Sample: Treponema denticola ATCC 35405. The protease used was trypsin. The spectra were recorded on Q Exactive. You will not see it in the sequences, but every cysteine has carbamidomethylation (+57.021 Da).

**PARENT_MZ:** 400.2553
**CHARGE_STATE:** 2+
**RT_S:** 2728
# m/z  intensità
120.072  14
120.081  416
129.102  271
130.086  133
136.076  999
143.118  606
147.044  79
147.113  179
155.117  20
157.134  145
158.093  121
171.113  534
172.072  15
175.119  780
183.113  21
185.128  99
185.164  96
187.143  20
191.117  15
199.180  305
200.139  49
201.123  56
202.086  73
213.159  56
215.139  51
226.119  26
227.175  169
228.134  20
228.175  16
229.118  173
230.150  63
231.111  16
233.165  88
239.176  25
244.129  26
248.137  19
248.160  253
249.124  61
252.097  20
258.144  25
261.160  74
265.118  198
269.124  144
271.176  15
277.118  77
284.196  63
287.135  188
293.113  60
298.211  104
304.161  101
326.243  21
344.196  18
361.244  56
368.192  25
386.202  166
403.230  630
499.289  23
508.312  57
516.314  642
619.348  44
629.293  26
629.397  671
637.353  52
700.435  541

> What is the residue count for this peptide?
Length: 7 residues.

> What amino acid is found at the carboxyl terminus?
Arginine, R.

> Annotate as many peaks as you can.
175.119 y1, 304.161 y2, 403.230 y3, 516.314 y4, 629.397 y5, 700.435 y6, 171.113 b2, 284.196 b3, 158.093 y1-NH3, 287.135 y2-NH3, 386.202 y3-NH3, 499.289 y4-NH3, 143.118 a2, 157.134 AL-CO internal, 185.128 AL internal, 185.164 IV-CO internal, 199.180 LI-CO internal, 201.123 VE-CO internal, 213.159 IV internal, 227.175 LI internal, 229.118 VE internal, 298.211 ALI internal, 326.243 LIV internal

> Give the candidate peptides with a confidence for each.
VALIVER
Est. probability: 99%